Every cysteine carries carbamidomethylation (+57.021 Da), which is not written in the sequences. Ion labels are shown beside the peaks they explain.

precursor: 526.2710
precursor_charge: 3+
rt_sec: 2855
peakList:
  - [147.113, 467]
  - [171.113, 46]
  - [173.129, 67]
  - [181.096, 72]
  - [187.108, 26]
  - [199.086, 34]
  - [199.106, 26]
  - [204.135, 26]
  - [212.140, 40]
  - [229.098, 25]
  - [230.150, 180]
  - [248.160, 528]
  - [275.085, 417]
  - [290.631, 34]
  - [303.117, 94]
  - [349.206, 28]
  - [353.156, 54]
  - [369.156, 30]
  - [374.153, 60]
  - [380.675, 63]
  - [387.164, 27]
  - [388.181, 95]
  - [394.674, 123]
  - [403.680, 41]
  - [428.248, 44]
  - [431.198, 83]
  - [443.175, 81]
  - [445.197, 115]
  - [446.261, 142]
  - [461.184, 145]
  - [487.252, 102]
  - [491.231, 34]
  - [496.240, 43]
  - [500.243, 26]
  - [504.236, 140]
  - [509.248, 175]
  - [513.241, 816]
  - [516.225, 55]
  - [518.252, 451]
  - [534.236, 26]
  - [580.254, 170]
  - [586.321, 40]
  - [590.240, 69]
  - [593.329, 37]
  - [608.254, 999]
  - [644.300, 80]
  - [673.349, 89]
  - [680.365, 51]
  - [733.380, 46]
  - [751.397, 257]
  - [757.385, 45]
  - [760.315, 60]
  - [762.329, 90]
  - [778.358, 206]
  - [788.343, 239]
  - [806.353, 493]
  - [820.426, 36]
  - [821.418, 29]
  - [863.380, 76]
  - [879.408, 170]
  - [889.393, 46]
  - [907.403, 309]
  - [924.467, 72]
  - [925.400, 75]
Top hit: not identified
Measured neutral mass: 1575.791 Da

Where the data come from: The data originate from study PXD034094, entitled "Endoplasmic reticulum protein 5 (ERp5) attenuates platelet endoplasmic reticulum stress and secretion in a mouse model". The sample is from Mus musculus. Sample conditions: genotype: wild type; material: platelet releasate; treatment: thrombin 0.5 U/ml; time: 5 min; sex: male. The peptides come from proteins digested with trypsin. Fragmentation was carried out by HCD, with Q Exactive HF as the instrument.